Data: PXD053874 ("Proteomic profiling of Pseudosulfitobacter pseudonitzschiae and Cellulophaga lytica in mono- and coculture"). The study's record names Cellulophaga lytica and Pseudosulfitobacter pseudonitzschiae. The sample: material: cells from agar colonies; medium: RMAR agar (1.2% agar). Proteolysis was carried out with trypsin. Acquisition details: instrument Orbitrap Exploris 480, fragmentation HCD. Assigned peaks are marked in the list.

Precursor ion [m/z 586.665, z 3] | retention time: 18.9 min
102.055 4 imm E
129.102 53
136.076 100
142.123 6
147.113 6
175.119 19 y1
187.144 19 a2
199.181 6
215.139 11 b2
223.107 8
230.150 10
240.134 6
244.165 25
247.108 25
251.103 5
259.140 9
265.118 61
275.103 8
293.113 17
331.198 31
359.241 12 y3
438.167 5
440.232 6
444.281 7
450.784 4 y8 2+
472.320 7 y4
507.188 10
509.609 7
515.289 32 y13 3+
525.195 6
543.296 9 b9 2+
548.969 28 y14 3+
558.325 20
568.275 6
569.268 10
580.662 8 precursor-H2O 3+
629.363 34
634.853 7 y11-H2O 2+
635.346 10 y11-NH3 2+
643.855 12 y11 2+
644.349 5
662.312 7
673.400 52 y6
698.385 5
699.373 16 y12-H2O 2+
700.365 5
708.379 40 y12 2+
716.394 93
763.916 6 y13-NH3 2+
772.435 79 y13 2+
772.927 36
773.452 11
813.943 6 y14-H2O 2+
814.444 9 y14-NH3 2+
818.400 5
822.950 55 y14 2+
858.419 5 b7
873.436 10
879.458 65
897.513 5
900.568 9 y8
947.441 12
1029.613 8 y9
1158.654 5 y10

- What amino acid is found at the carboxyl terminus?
  Arginine, written R.

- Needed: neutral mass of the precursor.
  1756.973 Da, where the mass equals 3 times (m/z − 1.00728).

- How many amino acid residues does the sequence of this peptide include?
  Peptide length = 15 residues.

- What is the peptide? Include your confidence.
  1) ITKEQEEKVSNIALR | 99%
Another precursor seems to contribute: EYYSANISPK/2 at m/z 586.29, with 147.113 is y1, 244.165 is y2, 293.113 is b2, 331.198 is y3, 444.281 is y4, 558.325 is y5, 629.363 is y6, 716.394 is y7, 879.458 is y8